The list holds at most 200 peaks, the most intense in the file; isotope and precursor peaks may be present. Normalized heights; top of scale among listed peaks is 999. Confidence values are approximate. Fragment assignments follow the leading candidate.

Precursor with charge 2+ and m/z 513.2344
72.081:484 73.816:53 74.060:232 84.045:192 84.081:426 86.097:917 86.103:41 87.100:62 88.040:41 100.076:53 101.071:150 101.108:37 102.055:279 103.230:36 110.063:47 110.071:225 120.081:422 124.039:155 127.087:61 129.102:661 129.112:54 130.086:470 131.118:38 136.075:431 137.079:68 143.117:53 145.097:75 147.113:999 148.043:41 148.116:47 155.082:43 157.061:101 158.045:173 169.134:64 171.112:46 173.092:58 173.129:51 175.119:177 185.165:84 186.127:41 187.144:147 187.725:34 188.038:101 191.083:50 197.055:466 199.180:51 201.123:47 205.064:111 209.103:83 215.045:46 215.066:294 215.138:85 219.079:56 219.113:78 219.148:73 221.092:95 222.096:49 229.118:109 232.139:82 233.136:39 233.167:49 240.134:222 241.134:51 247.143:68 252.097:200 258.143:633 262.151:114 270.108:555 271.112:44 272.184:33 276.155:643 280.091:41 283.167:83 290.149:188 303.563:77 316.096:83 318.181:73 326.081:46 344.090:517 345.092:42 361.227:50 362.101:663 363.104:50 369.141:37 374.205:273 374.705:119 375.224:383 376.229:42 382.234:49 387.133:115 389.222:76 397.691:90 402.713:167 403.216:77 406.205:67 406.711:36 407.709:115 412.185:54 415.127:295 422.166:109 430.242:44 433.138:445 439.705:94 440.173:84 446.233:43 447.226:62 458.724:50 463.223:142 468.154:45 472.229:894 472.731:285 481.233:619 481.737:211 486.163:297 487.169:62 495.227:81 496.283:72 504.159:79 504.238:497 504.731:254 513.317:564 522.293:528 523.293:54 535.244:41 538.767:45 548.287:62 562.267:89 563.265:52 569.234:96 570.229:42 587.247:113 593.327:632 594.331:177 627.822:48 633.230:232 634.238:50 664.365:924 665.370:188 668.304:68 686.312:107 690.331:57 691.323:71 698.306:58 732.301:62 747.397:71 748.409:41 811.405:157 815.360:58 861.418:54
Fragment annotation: 72.081 imm. V, 84.045 imm. E-H2O, 84.081 imm. K-NH3, 101.108 imm. K, 102.055 imm. E, 120.081 imm. F, 129.102 y1-H2O+, 130.086 y1-NH3+, 147.113 y1+, 148.116 y1+ 13C, 158.045 b1+, 191.083 int. M[+15.9949]A-CO, 197.055 b2-H2O+, 201.123 int. VE-CO, 205.064 int. GM[+15.9949], 215.066 b2+, 219.079 int. M[+15.9949]A, 219.113 int. AF, 219.148 int. FV-CO, 229.118 int. VE, 247.143 int. FV, 258.143 y2-H2O+, 276.155 y2+, 290.149 int. AAF, 318.181 int. AFV, 344.090 b3-H2O+, 345.092 b3-H2O+ 13C, 362.101 b3+, 363.104 b3+ 13C, 369.141 b4-CH4SO+, 374.205 y7-CH4SO++, 374.705 y7-CH4SO++ 13C, 375.224 y3+, 376.229 y3+ 13C, 397.691 y7-NH3++, 406.205 y7++, 406.711 y7++ 13C, 415.127 b4-H2O+, 433.138 b4+, 447.226 int. AFVE, 481.233 p-CH4SO++, 481.737 p-CH4SO++ 13C, 486.163 b5-H2O+, 487.169 b5-H2O+ 13C, 522.293 y4+, 523.293 y4+ 13C, 587.247 b6-CH4SO+, 593.327 y5+, 594.331 y5+ 13C, 633.230 b6-H2O+, 634.238 b6-H2O+ 13C, 664.365 y6+, 665.370 y6+ 13C, 686.312 b7-CH4SO+, 732.301 b7-H2O+, 747.397 y7-CH4SO+, 811.405 y7+, 815.360 b8-CH4SO+
Rank 1: [+27.9949]-EGM[+15.9949]AAFVEK 85%
PTMs: formylation on the N-terminus and oxidation on M3
Monoisotopic mass: 1024.4535 Da
Matched intensity: 58%
Backbone bonds with an ion: 8 of 8
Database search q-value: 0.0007
Source protein: Enoyl-CoA hydratase, mitochondrial (ECHS1, Q58DM8)
Position in protein: 274-282
Measured neutral mass: 1024.454 Da
Order not shown by the fragments: none

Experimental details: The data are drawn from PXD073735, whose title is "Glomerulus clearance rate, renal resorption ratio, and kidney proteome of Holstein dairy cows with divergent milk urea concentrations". Organism of origin: Bos taurus. Protease: trypsin. Mass spectrometer: Q Exactive HF.